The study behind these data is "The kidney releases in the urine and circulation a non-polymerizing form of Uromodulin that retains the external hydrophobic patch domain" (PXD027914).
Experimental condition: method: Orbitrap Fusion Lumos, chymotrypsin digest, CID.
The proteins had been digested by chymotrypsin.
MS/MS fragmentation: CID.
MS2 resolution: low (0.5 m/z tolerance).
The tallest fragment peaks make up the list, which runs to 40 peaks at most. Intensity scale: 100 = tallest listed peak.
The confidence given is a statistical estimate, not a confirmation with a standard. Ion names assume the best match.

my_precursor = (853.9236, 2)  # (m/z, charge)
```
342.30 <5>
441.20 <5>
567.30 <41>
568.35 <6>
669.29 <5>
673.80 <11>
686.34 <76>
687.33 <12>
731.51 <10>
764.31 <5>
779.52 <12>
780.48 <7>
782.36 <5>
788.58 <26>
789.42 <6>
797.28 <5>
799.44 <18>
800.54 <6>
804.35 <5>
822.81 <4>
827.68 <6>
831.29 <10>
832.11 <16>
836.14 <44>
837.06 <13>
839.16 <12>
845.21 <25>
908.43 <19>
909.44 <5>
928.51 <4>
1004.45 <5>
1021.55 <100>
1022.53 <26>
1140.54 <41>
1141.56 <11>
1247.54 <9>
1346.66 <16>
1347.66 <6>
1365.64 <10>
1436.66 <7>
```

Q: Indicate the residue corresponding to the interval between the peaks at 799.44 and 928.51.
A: The distance between the peaks is 129.07, which fits the residue mass of glutamate (E), 129.04.

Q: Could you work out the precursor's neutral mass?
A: 1705.833 Da; that is (m/z − 1.00728) times 2.

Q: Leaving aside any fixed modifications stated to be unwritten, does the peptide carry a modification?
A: No, none.

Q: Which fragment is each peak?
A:
mz,ion
686.34,y6
799.44,y7 +L
928.51,y8 +E
1140.54,y10 +PD
1365.64,y12 +PQ
1436.66,y13 +A
342.30,b3 +NRA
567.30,b5 +PQ
908.43,b8 +PDE
1021.55,b9 +L
1247.54,b11 +PE
1346.66,b12 +V
673.80,b12^2
731.51,b13^2 +D
669.29,y6-17
782.36,y7-17
1004.45,b9-17
779.52,b7 or b14-18^2
788.58,b14^2 or y14-17^2
845.21,precursor-18^2
568.35,b5 isotope
687.33,y6 isotope
800.54,y7 isotope
909.44,b8 isotope
1022.53,b9 isotope
1141.56,y10 isotope

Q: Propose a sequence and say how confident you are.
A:
1. NRAPQPDELPEVDNL: near certain

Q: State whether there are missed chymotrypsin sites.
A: Count: 0.

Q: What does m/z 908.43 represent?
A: The ion b8 accounts for m/z 908.43: the first 8 residues (NRAPQPDE), charge 1+.

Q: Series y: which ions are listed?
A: y6, y7, y8, y10, y12 and y13.